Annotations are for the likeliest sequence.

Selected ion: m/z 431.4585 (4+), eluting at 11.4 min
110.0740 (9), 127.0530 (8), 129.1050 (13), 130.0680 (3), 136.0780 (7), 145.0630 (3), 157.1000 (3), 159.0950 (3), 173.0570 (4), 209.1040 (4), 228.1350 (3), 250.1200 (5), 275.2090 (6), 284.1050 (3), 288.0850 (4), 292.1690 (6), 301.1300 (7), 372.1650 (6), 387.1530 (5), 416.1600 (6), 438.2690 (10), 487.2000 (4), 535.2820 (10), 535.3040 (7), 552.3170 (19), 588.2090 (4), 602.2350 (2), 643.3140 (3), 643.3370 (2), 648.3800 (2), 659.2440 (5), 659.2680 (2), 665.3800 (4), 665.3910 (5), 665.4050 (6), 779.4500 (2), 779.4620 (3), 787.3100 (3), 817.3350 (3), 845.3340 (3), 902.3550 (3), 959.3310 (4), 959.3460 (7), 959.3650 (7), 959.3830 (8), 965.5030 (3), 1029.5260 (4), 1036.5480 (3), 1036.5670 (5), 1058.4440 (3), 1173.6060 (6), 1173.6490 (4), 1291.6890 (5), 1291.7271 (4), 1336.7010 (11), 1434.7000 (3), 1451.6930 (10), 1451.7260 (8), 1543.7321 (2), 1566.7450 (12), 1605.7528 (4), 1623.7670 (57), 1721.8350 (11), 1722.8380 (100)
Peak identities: 275.2090 y(2), 438.2690 y(3), 552.3170 y(4), 665.4050 y(5), 779.4500 y(6), 965.5030 y(7), 1036.5480 y(8), 1173.6060 y(9), 1336.7010 y(10), 1451.6930 y(11), 1566.7450 y(12), 1623.7670 y(13), 157.1000 b(2), 387.1530 b(4), 1058.4440 b(9), 535.2820 y(4)-NH3, 648.3800 y(5)-NH3, 1434.7000 y(11)-NH3, 1605.7528 y(13)-H2O, 129.1050 a(2), 1722.8380 precursor, 145.0630 internal GD-CO, 173.0570 internal GD, 209.1040 internal HA, 228.1350 internal NI, 288.0850 internal GDD, 292.1690 internal YK, 301.1300 internal YH, 372.1650 internal YHA, 416.1600 internal DYH, 487.2000 internal DYHA, 110.0740 immonium H, 136.0780 immonium Y, 159.0950 immonium W
Call: VGDDYHAWNINYKK [very strong]
Modified residues: none
Chemical formula: C79H111N21O23
Intensity explained: 72%
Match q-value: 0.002
Protein's organism: Homo sapiens

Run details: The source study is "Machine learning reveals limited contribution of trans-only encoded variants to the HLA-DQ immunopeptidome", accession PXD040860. This sample is of Homo sapiens origin. The peptides under study were measured in the absence of a protease digestion step. The spectra were recorded on TripleTOF 5600.